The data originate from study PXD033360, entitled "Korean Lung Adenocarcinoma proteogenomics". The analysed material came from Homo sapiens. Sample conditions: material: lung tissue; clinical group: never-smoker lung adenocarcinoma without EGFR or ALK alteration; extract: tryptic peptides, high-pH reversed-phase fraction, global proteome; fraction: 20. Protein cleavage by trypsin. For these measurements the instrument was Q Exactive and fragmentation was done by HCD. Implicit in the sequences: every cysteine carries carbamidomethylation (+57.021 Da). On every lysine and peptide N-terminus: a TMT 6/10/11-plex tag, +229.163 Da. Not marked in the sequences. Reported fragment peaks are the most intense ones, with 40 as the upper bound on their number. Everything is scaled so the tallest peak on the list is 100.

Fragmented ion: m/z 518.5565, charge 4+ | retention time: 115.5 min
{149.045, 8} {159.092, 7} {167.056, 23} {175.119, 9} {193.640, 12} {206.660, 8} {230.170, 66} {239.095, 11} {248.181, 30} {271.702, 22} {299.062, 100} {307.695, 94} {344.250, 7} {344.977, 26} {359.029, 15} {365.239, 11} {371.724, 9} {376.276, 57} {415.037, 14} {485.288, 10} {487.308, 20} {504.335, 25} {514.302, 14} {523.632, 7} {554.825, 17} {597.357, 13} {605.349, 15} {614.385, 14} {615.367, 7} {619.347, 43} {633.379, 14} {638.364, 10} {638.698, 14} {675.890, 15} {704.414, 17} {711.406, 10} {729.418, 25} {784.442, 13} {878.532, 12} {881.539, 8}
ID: RIDQLNRELAEQK, 0.99
Monoisotopic mass: 2070.1951 Da | Precursor mass error: +0.8 ppm | Cleavages seen: 8 of 12 | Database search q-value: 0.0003 | Protein's organism: Homo sapiens | Observed mass: 2070.197 Da | Stretches of unproven order: I2-D3, L5-N6, R7-L9
Matched peaks: 193.640: b1++; 230.170: whole tag; 307.695: b3++; 371.724: b4++; 376.276: y1; 485.288: b6++; 487.308: y2-NH3; 504.335: y2; 514.302: parent-NH3++++; 554.825: b7-NH3++; 597.357: b3-NH3; 614.385: b3; 615.367: y3-H2O; 619.347: b8-NH3++; 633.379: y3; 675.890: b9-NH3++; 704.414: y4; 711.406: b10-NH3++; 729.418: y10++; 784.442: b11++